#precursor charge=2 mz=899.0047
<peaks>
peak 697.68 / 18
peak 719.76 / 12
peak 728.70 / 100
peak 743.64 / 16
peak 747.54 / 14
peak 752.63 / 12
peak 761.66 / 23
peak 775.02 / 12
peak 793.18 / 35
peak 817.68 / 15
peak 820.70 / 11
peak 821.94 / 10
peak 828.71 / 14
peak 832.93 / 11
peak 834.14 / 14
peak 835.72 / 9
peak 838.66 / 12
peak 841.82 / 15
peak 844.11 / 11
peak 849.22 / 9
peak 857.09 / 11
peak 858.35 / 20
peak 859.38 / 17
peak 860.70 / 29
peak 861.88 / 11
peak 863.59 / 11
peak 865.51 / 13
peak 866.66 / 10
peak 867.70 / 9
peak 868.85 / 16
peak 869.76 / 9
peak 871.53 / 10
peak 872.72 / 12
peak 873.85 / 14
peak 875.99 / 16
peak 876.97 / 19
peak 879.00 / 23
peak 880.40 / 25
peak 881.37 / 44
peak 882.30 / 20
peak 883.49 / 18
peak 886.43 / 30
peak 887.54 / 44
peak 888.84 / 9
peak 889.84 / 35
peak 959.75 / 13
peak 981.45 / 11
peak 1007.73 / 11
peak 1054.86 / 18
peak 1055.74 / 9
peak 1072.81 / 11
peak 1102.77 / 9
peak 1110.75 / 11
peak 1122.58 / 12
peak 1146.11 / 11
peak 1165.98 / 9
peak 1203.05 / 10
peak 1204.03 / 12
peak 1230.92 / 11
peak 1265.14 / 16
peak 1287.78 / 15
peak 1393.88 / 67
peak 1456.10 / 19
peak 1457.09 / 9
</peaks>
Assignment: LVEPAGGTIVIDGVDITK - secure
PTMs: none
Calculated monoisotopic mass: 1795.9931 Da
Intensity explained: 30%
Residues the ladder does not order: L1-V2, P4-A5, G7-T8, G13-K18
Peak identities:
* 747.54 = y7
* 860.70 = y8
* 959.75 = y9
* 1072.81 = y10
* 1230.92 = y12
* 1287.78 = y13
* 1456.10 = y15
* 728.70 = y15(2+)
* 793.18 = y16(2+)
* 838.66 = b9
* 1165.98 = b12
* 820.70 = b9-H2O
* 889.84 = precursor-H2O(2+)
* 861.88 = y8 iso1
* 1457.09 = y15 iso1

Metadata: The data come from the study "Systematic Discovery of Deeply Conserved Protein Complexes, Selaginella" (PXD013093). The analysed material came from Selaginella moellendorffii. Sample conditions: run type: fraction series; material: green tissue; extract: native protein extract, size exclusion chromatography; fraction: SEC fraction 04. Enzyme used for proteolysis: trypsin. Spectra were acquired on Orbitrap Fusion Lumos. Fragment tolerance: 0.5 m/z.